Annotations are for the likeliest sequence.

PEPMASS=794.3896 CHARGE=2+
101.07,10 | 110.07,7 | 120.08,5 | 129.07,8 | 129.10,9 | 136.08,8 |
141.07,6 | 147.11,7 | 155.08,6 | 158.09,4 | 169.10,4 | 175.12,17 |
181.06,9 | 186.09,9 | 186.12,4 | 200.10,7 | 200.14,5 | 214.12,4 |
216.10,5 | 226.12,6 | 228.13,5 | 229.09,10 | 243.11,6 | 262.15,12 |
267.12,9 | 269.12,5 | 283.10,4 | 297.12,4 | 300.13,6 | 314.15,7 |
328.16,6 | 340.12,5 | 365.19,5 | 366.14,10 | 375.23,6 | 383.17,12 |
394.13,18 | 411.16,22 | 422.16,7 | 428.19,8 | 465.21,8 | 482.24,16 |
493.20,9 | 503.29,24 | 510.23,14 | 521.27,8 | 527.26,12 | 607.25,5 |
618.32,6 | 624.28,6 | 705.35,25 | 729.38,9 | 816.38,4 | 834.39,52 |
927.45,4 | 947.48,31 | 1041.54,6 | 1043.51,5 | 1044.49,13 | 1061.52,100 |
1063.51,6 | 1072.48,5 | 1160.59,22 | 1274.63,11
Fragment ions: 175.12 is y1 +R, 262.15 is y2 +S, 375.23 is y3 +I, 503.29 is y4 +Q, 618.32 is y5 +D, 705.35 is y6 +S, 834.39 is y7 +E, 947.48 is y8 +I, 1061.52 is y9 +N, 1160.59 is y10 +V, 1274.63 is y11 +N, 129.07 is b2 +AG, 200.10 is b3 +A, 314.15 is b4 +N, 428.19 is b5 +N, 527.26 is b6 +V, 158.09 is y1-NH3, 816.38 is y7-H2O, 1043.51 is y9-H2O, 1044.49 is y9-NH3, 297.12 is b4-NH3, 411.16 is b5-NH3, 510.23 is b6-NH3, 624.28 is b7-NH3, 101.07 is a2, 186.09 is AN internal, 186.12 is NV-CO internal, 200.14 is NI-CO internal, 214.12 is NV internal, 228.13 is NI internal, 229.09 is NN internal, 243.11 is GAN internal, 300.13 is ANN internal, 328.16 is NNV internal
Putative IDs:
#1 AGANNVNIESDQISR, probability 0.99
Modifications: none
Theoretical neutral mass: 1586.7649 Da
Intensity explained: 69%
Bonds covered: 13 of 14
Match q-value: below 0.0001
From protein: Serine/threonine-protein kinase polo (polo, P52304)
Observed mass: 1586.765 Da
Stretches of unproven order: A1-G2

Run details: Biological source: Drosophila melanogaster. The protease here was trypsin. Instrument: Q Exactive, HCD.